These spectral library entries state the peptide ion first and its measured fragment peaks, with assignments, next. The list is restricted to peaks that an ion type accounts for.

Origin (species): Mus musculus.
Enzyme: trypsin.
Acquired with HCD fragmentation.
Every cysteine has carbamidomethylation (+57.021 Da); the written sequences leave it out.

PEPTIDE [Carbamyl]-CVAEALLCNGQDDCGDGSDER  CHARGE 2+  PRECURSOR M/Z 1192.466
- 204.044,31 "b1"
- 303.113,61 "b2"
- 304.161,34 "y2"
- 374.149,61 "b3"
- 503.192,77 "b4"
- 563.243,33 "y5"
- 574.230,100 "b5"
- 687.316,10 "b6"
- 895.324,14 "y8"
- 1010.346,23 "y9"
- 1125.373,11 "y10"
- 1310.454,26 "y12"
- 1424.496,27 "y13"
- 1584.527,39 "y14"
- 1697.606,14 "y15"
Match confidence: 0.90